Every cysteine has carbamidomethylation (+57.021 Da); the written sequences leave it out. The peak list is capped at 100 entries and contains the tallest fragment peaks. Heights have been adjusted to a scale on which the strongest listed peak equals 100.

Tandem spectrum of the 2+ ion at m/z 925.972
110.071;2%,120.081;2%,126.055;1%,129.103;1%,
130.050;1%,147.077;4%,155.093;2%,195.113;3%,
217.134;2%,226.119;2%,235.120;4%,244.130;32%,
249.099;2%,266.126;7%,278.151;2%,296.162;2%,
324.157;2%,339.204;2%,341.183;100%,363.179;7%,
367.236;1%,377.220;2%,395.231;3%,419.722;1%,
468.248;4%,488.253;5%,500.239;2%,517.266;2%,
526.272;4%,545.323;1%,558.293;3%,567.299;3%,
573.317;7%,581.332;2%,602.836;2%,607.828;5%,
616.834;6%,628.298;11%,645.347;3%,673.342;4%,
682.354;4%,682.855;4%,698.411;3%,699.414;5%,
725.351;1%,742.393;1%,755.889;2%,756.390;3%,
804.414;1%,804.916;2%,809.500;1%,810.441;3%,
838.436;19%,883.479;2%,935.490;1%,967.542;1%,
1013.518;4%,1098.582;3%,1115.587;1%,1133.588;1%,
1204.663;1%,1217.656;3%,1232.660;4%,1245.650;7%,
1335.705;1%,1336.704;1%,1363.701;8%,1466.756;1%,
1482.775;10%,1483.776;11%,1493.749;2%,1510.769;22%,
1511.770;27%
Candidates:
1. HQPHQPLPPTVMFPPQ	confident, 99%
Mods: none; Chemical formula: C86H127N23O21S; Monoisotopic mass: 1849.9298 Da; Intensity explained: 89%; Source protein: Beta-casein (CSN2, P02666); Residues: 160-175; Organism: Bos taurus; Neutral mass: 1849.929 Da
Peak annotations: 110.071 is Imm-H, 120.081 is Imm-F, 130.050 is y1-NH3, 147.077 is y1, 195.113 is int PP, 226.119 is y2-H2O, 235.120 is int PH, 244.130 is y2, 249.099 is b2-NH3, 266.126 is b2, 278.151 is int PPT-H2O, 296.162 is int PPT, 324.157 is y3-NH3, 339.204 is int QPL, 341.183 is y3, 363.179 is b3, 395.231 is int PPTV, 468.248 is b8++, 488.253 is y4, 500.239 is b4, 526.272 is int PPTVM, 558.293 is b10-H2O++, 567.299 is b10++, 573.317 is int PHQPL, 607.828 is b11-H2O++, 616.834 is b11++, 628.298 is b5, 673.342 is b12-H2O++, 682.354 is b12++, 682.855 is b12++ isotope, 725.351 is b6, 755.889 is b13++, 756.390 is b13++ isotope, 804.414 is b14++, 804.916 is b14++ isotope, 810.441 is a7, 838.436 is b7, 935.490 is b8, 1013.518 is y9, 1115.587 is b10-H2O, 1133.588 is b10, 1204.663 is a11, 1232.660 is b11, 1335.705 is a12, 1336.704 is a12 isotope, 1363.701 is b12, 1482.775 is a13, 1483.776 is a13 isotope, 1493.749 is b13-NH3, 1510.769 is b13, 1511.770 is b13 isotope

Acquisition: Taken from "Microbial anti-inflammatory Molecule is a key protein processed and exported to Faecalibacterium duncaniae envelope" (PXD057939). The origin of the sample is Faecalibacterium duncaniae. The study characterises the localisation and processing of the anti-inflammatory protein MAM in Faecalibacterium duncaniae A2-165. Culture supernatant peptides were sampled across growth (6, 9, 18, 25 h; four replicate cultures), and envelope and cytoplasmic fractions and a LiCl surface extract were profiled by proteomics. Conditions of this sample: strain: A2-165; medium: BHIS-GAC (brain heart infusion, yeast extract, glucose, acetate, cysteine); material: culture supernatant; extract: Oasis HLB solid-phase extraction, 10 kDa filtrate (peptides); time: 25 h (late stationary phase). No digest: the peptides were measured without adding a protease. Mass spectrometer: Orbitrap Fusion Lumos. Fragmentation method: HCD.